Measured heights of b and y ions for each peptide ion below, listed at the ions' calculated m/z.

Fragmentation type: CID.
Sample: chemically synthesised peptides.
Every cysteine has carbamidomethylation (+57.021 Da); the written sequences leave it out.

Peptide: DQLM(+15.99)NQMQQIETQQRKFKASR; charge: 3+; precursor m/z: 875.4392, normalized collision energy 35
m/z 810.452; height 100; ann y13(2+)
m/z 689.881; height 89; ann y11(2+)
m/z 746.314; height 60; ann b6
m/z 746.423; height 60; ann y12(2+)
m/z 625.360; height 50; ann y10(2+)
m/z 574.836; height 18; ann y9(2+)
m/z 608.352; height 16; ann y5
m/z 357.177; height 15; ann b3
m/z 504.212; height 13; ann b4
m/z 736.446; height 12; ann y6
m/z 510.807; height 10; ann y8(2+)
m/z 618.255; height 10; ann b5
m/z 446.777; height 7; ann y7(2+)
m/z 461.283; height 5; ann y4
m/z 333.188; height 5; ann y3
m/z 877.354; height 2; ann b7
m/z 262.151; height 2; ann y2
m/z 244.093; height 1; ann b2
m/z 874.482; height 1; ann y14(2+)

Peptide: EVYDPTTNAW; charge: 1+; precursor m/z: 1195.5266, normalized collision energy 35
m/z 991.437; height 100; ann b9
m/z 689.325; height 36; ann y6
m/z 920.400; height 20; ann b8
m/z 804.352; height 18; ann y7
m/z 806.357; height 13; ann b7
m/z 967.416; height 11; ann y8
m/z 705.309; height 4; ann b6
m/z 491.225; height 2; ann y4
m/z 507.209; height 1; ann b4
m/z 1066.484; height 1; ann y9
m/z 604.261; height 1; ann b5
m/z 390.177; height 1; ann y3
m/z 392.182; height 1; ann b3

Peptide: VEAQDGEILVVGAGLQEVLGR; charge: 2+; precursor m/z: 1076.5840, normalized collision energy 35
m/z 999.558; height 100; ann y10
m/z 1098.627; height 68; ann y11
m/z 1054.542; height 35; ann b10
m/z 871.500; height 33; ann y8
m/z 1197.695; height 31; ann y12
m/z 1310.779; height 30; ann y13
m/z 1153.610; height 29; ann b11
m/z 955.473; height 18; ann b9
m/z 942.537; height 18; ann y9
m/z 1281.668; height 16; ann b13
m/z 1423.863; height 11; ann y14
m/z 701.394; height 10; ann y6
m/z 1210.631; height 7; ann b12
m/z 842.389; height 7; ann b8
m/z 814.478; height 6; ann y7
m/z 1609.927; height 6; ann y16
m/z 1921.028; height 6; ann b19
m/z 1451.774; height 5; ann b15
m/z 1807.944; height 4; ann b18
m/z 1027.050; height 4; ann y20(2+)
m/z 962.529; height 4; ann y19(2+)
m/z 1338.690; height 4; ann b14
m/z 573.336; height 3; ann y5
m/z 444.293; height 3; ann y4
m/z 1579.833; height 3; ann b16
m/z 1724.954; height 3; ann y17
m/z 729.305; height 2; ann b7
m/z 543.241; height 2; ann b5
m/z 1708.875; height 2; ann b17
m/z 345.224; height 2; ann y3
m/z 1978.049; height 2; ann b20
m/z 1552.906; height 1; ann y15
m/z 712.435; height 1; ann y14(2+)
m/z 428.214; height 1; ann b4
m/z 599.351; height 1; ann y12(2+)
m/z 805.467; height 1; ann y16(2+)
m/z 600.262; height 1; ann b6
m/z 500.283; height 1; ann y10(2+)
m/z 1924.050; height 1; ann y19

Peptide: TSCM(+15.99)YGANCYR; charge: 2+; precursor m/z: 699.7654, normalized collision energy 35
m/z 605.726; height 100; ann y9(2+)
m/z 740.314; height 63; ann y6
m/z 903.378; height 38; ann y7
m/z 612.256; height 32; ann y4
m/z 659.216; height 21; ann b5
m/z 498.213; height 19; ann y3
m/z 1050.413; height 19; ann y8
m/z 683.293; height 15; ann y5
m/z 338.182; height 9; ann y2
m/z 787.275; height 7; ann b7
m/z 496.153; height 6; ann b4
m/z 649.242; height 5; ann y10(2+)
m/z 901.318; height 4; ann b8
m/z 1210.444; height 3; ann y9
m/z 1224.412; height 3; ann b10
m/z 1061.349; height 3; ann b9
m/z 349.118; height 2; ann b3
m/z 525.710; height 2; ann y8(2+)
m/z 716.238; height 2; ann b6
m/z 452.193; height 1; ann y7(2+)
m/z 342.150; height 1; ann y5(2+)
m/z 1297.476; height 1; ann y10

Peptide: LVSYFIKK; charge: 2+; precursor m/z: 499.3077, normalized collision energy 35
m/z 785.456; height 100; ann y6
m/z 213.160; height 14; ann b2
m/z 393.231; height 13; ann y6(2+)
m/z 698.424; height 6; ann y5
m/z 442.766; height 6; ann y7(2+)
m/z 535.360; height 5; ann y4
m/z 884.524; height 4; ann y7
m/z 723.408; height 3; ann b6
m/z 300.192; height 2; ann b3
m/z 851.503; height 2; ann b7
m/z 388.292; height 2; ann y3
m/z 610.324; height 2; ann b5
m/z 275.208; height 1; ann y2
m/z 147.113; height 1; ann y1
m/z 463.255; height 1; ann b4

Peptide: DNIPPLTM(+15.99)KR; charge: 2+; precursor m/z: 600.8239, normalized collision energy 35
m/z 429.747; height 100; ann y7(2+)
m/z 858.487; height 46; ann y7
m/z 230.077; height 13; ann b2
m/z 543.310; height 10; ann y9(2+)
m/z 761.434; height 8; ann y6
m/z 486.289; height 5; ann y8(2+)
m/z 343.161; height 4; ann b3
m/z 381.221; height 4; ann y6(2+)
m/z 551.297; height 2; ann y4
m/z 664.381; height 1; ann y5
m/z 450.249; height 1; ann y3
m/z 971.571; height 1; ann y8
m/z 440.214; height 1; ann b4
m/z 175.119; height 1; ann y1
m/z 898.434; height 1; ann b8
m/z 650.351; height 1; ann b6
m/z 537.267; height 1; ann b5
m/z 751.398; height 1; ann b7
m/z 1026.529; height 1; ann b9
m/z 332.694; height 1; ann y5(2+)
m/z 303.214; height 1; ann y2

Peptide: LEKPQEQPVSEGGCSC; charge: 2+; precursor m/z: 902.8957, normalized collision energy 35
m/z 952.350; height 100; ann y9
m/z 853.441; height 75; ann b7
m/z 756.229; height 63; ann y7
m/z 1049.563; height 61; ann b9
m/z 1434.562; height 40; ann y13
m/z 781.832; height 27; ann y14(2+)
m/z 1265.637; height 27; ann b11
m/z 813.875; height 23; ann b15(2+)
m/z 540.154; height 18; ann y5
m/z 725.383; height 17; ann b6
m/z 1080.408; height 11; ann y10
m/z 1136.595; height 11; ann b10
m/z 669.197; height 11; ann y6
m/z 483.133; height 10; ann y4
m/z 855.297; height 6; ann y8
m/z 596.340; height 6; ann b5
m/z 1209.451; height 5; ann y11
m/z 770.359; height 5; ann b14(2+)
m/z 1322.659; height 5; ann b12
m/z 1379.680; height 4; ann b13
m/z 426.111; height 4; ann y3
m/z 1562.657; height 2; ann y14
m/z 266.081; height 2; ann y2
m/z 1337.510; height 2; ann y12
m/z 1539.711; height 2; ann b14
m/z 1626.743; height 1; ann b15
m/z 950.494; height 1; ann b8
m/z 371.229; height 1; ann b3
m/z 475.751; height 1; ann b8(2+)
m/z 633.322; height 1; ann b11(2+)

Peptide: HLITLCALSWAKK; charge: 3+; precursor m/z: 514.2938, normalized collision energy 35
m/z 645.866; height 100; ann y11(2+)
m/z 505.279; height 95; ann b9(2+)
m/z 702.408; height 65; ann y12(2+)
m/z 619.356; height 64; ann y5
m/z 482.258; height 48; ann y8(2+)
m/z 809.434; height 39; ann b7
m/z 732.440; height 34; ann y6
m/z 578.366; height 31; ann b5
m/z 803.477; height 29; ann y7
m/z 465.282; height 28; ann b4
m/z 251.150; height 27; ann b2
m/z 532.324; height 26; ann y4
m/z 589.324; height 26; ann y10(2+)
m/z 369.702; height 25; ann b6(2+)
m/z 366.724; height 20; ann y6(2+)
m/z 402.242; height 16; ann y7(2+)
m/z 405.221; height 14; ann b7(2+)
m/z 346.245; height 11; ann y3
m/z 697.884; height 11; ann b12(2+)
m/z 738.397; height 11; ann b6
m/z 310.182; height 10; ann y5(2+)
m/z 538.800; height 9; ann y9(2+)
m/z 963.508; height 8; ann y8
m/z 364.234; height 8; ann b3
m/z 461.763; height 7; ann b8(2+)
m/z 275.208; height 7; ann y2
m/z 598.318; height 7; ann b10(2+)
m/z 922.518; height 6; ann b8
m/z 233.145; height 4; ann b4(2+)
m/z 289.687; height 3; ann b5(2+)
m/z 1266.666; height 3; ann b11
m/z 147.113; height 3; ann y1
m/z 266.666; height 2; ann y4(2+)
m/z 1009.550; height 2; ann b9
m/z 1177.640; height 1; ann y10
m/z 1076.592; height 1; ann y9
m/z 1195.629; height 1; ann b10